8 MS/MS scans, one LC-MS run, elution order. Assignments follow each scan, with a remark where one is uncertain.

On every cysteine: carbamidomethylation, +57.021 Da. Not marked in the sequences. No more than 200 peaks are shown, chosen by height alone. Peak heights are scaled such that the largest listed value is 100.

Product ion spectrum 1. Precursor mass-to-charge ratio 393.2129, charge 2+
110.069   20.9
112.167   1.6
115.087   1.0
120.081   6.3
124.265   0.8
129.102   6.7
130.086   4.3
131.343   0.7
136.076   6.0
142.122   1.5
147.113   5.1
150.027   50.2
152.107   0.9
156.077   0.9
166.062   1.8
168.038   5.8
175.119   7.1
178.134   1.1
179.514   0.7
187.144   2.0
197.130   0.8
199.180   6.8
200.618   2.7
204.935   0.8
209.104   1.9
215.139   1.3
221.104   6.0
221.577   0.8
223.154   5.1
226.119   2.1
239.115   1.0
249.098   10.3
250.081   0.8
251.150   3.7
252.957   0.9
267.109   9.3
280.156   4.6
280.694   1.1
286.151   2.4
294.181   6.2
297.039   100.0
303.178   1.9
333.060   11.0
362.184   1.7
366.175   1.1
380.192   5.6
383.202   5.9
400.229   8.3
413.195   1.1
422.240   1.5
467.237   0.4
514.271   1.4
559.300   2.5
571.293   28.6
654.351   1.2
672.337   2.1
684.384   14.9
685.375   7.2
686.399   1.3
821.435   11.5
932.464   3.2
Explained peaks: 120.081 = F immonium, 129.102 = y1-H2O, 130.086 = y1-NH3, 136.076 = Y immonium, 147.113 = y1, 187.144 = a2, 197.130 = b2-H2O, 215.139 = b2, 286.151 = y5++, 294.181 = y2, 514.271 = y4, 571.293 = y5, 672.337 = y6
Assignment: LTGGYFK
Assignment confidence: 85%
PTMs: none | Molecular formula: C38H56N8O10 | Neutral mass: 784.411 Da

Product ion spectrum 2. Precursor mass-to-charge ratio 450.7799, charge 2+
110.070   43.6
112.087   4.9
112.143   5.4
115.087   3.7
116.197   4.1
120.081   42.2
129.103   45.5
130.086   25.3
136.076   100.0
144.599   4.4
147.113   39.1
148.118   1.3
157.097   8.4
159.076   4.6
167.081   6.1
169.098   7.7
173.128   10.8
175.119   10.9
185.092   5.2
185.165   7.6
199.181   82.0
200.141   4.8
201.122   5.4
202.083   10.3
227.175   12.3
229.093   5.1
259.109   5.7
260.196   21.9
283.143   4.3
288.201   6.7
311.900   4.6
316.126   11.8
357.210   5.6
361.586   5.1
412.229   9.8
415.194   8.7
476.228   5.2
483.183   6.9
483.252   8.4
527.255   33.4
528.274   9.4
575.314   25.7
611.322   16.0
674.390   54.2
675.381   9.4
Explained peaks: no assignments
Assignment: unknown
Neutral mass: 899.545 Da

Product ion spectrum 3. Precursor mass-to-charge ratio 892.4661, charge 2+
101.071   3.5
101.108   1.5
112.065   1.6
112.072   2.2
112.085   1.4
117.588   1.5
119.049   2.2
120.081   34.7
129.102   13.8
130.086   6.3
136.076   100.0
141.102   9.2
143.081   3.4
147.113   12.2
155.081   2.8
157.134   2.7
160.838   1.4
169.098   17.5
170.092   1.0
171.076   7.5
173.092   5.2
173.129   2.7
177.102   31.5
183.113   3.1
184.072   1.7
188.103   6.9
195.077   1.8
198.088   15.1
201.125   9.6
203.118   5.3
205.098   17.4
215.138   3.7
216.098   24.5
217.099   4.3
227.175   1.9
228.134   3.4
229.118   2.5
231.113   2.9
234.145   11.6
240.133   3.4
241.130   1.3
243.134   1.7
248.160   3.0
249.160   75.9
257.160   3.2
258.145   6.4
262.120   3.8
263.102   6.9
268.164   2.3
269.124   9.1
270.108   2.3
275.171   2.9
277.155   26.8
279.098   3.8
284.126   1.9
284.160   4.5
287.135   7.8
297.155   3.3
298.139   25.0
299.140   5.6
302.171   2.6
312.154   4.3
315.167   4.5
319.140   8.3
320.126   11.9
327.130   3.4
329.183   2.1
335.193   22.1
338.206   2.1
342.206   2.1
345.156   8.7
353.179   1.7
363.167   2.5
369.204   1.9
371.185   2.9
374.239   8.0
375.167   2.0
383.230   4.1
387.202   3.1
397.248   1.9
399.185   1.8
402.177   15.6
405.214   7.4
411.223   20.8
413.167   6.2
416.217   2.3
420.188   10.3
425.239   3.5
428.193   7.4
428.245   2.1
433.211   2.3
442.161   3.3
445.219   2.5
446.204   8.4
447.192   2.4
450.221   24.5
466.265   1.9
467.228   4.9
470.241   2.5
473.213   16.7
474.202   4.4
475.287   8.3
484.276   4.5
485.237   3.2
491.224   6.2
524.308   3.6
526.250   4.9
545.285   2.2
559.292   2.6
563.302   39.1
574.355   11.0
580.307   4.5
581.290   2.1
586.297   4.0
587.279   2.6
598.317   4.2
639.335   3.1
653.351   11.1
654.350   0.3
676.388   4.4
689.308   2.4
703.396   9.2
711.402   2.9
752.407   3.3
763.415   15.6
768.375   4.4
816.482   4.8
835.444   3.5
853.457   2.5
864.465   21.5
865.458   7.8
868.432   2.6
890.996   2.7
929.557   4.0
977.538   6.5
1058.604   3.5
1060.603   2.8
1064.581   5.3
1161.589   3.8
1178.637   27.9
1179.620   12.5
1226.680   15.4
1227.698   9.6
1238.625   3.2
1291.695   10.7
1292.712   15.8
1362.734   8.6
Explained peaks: no assignments
Assignment: not identified
Neutral mass: 1782.918 Da
Part of the spectrum fits: GFNTAINSLTSILDTSK, 2+, precursor 891.47. Ions: 147.113 = y1, 205.098 = b2, 234.145 = y2, 319.140 = b3, 335.193 = y3, 420.188 = b4, 450.221 = y4, 491.224 = b5, 563.302 = y5, 676.388 = y6, 763.415 = y7, 864.465 = y8, 1064.581 = y10

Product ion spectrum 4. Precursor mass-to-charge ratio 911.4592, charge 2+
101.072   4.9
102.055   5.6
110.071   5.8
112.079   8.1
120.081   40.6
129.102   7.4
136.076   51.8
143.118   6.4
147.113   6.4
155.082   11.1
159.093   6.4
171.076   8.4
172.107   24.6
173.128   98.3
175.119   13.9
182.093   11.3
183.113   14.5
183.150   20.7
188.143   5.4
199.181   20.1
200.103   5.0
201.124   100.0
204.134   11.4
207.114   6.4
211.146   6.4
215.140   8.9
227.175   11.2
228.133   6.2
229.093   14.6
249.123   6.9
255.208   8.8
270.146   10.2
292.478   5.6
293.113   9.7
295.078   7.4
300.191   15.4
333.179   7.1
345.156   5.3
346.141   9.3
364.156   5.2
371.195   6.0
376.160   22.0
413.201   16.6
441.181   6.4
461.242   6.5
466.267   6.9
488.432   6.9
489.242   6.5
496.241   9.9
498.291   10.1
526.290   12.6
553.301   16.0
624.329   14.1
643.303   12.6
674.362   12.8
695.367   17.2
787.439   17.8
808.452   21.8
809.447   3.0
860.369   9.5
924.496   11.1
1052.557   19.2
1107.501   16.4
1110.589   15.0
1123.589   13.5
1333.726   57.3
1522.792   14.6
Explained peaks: 102.055 = E immonium, 120.081 = F immonium, 129.102 = y1-H2O, 136.076 = Y immonium, 147.113 = y1, 199.181 = a2, 204.134 = y2, 227.175 = b2, 333.179 = y3, 496.241 = y4, 643.303 = y5, 1107.501 = y9
Assignment: LLNNFITFTDFYEGK
Assignment confidence: 90%
PTMs: none | Molecular formula: C87H124N18O25 | Neutral mass: 1820.904 Da
Probably mixed in: SIVTSPLSDLIAASYGVK, 2+, precursor 911.00. Ions: 201.124 = b2, 300.191 = b3, 466.267 = y4, 553.301 = y5, 808.452 = y8

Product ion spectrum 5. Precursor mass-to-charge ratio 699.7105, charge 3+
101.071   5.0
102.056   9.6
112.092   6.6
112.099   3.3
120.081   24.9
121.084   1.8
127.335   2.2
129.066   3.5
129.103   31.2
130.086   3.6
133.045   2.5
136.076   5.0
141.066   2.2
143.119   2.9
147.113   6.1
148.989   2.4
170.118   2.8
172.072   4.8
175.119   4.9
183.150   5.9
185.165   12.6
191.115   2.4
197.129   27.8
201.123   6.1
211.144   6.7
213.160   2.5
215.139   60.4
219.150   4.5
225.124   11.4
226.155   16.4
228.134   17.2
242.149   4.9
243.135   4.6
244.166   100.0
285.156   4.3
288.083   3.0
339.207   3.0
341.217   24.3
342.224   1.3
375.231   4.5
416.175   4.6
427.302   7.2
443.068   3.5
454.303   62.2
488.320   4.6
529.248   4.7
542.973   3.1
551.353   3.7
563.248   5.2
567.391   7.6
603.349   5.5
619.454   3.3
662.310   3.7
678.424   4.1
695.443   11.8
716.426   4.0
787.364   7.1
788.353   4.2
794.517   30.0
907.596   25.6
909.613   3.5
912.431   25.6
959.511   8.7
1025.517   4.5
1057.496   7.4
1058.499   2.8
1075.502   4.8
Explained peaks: 102.056 = a1, 175.119 = y1, 201.123 = a2, 285.156 = b5++, 375.231 = y3, 488.320 = y4, 603.349 = y5, 716.426 = y6, 912.431 = b8, 959.511 = y8, 1025.517 = b9
Assignment: EVSRPVDEILNEIDILSR
Assignment confidence: 90%
PTMs: none | Molecular formula: C90H153N25O32 | Neutral mass: 2096.110 Da

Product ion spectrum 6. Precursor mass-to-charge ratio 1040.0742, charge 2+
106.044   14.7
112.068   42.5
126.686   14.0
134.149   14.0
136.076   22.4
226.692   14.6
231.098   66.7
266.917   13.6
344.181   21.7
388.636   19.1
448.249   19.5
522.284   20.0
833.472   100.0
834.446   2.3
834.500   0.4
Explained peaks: 136.076 = Y immonium, 231.098 = b2, 344.181 = b3, 522.284 = y4, 833.472 = y7
Assignment: TEIAYGGLIQSLPLTEFVK
Assignment confidence: 60%
Neutral mass: 2078.134 Da

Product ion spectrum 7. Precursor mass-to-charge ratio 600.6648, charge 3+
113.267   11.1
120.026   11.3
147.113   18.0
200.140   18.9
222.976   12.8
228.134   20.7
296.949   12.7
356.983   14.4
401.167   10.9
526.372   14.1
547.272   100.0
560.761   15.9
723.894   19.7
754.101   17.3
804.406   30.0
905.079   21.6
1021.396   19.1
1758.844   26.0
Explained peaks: no assignments
Assignment: not identified
Neutral mass: 1798.973 Da

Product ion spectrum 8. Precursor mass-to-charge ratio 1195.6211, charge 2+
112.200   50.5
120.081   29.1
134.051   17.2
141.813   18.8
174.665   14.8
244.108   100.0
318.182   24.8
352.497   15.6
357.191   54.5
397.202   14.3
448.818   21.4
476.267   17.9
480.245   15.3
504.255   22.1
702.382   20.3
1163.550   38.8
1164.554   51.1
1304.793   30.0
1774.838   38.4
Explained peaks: 120.081 = F immonium, 244.108 = b2, 318.182 = internal GIF, 357.191 = b3, 476.267 = a4, 504.255 = b4, 1163.550 = y10, 1164.554 = y10 iso1
Assignment: WGIFIPEGLTLPVNLDEDSFK
Assignment confidence: 60%
Neutral mass: 2389.228 Da

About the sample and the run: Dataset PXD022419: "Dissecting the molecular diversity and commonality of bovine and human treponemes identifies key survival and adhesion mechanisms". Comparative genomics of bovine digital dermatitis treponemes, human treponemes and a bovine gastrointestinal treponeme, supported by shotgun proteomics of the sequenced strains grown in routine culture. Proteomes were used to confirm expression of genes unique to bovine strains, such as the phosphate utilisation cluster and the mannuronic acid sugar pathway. Enzyme: trypsin. The data come from Q Exactive.